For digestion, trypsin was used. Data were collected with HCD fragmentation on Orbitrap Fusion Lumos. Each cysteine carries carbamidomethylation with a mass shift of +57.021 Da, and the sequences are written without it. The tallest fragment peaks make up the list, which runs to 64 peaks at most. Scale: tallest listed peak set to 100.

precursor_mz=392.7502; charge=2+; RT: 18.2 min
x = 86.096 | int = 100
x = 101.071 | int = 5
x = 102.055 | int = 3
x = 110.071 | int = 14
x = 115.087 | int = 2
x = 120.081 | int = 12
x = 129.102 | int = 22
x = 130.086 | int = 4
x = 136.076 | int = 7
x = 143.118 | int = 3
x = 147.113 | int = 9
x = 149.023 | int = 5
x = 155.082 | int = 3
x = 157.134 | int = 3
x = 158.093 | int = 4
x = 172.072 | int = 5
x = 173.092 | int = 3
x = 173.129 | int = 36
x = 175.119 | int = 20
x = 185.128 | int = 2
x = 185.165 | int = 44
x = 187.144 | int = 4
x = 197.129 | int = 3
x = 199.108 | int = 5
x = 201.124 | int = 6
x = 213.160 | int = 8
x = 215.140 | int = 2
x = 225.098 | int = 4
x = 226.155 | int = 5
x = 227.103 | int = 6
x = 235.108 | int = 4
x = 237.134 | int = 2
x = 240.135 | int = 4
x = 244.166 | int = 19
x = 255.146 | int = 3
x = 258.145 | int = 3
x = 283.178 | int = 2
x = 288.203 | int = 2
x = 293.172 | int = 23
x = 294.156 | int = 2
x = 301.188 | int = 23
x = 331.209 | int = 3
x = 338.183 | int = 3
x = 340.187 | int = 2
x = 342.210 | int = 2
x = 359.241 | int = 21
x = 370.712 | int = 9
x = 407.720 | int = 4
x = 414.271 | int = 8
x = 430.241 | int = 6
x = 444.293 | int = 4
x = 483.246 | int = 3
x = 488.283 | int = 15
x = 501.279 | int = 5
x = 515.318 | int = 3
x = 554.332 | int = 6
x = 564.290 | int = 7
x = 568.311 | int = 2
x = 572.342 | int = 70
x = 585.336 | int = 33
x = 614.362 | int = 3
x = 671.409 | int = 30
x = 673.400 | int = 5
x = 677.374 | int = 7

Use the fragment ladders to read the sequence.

The precursor has m/z 392.7502 and charge 2+, which gives a neutral mass of 783.486 Da.

With water plus a proton (19.018) as the starting point, the y ladder from the C-terminus reads:
y1 147.113: +128.095 = K
y2 244.166: +97.053 = P
y3 301.188: +57.022 = G
y4 414.271: +113.083 = L/I
y5 515.318: +101.047 = T
y6 572.342: +57.024 = G
y7 671.409: +99.067 = V
From the last y ion to the intact peptide (MH+): 113.08 = L/I

Assigned peptide IVGTLGPK, theoretical mass 783.485 Da. The masses do not tell L from I, so that choice is not read from the ladders.

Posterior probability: 99%
Ions assigned: immonium L/I 86.096, y6 572.342, a2 185.165, y7 671.409, y3 301.188, y1-H2O 129.102, y2 244.166, y1 147.113, y4 414.271, b2 213.160, y6-H2O 554.332, y2-H2O 226.155, int VGT-H2O 240.135, y1-NH3 130.086, int TL-CO 187.144, int GP 155.082, int TL-H2O 197.129, int VGT 258.145, y5 515.318, y3-H2O 283.178, int TL 215.140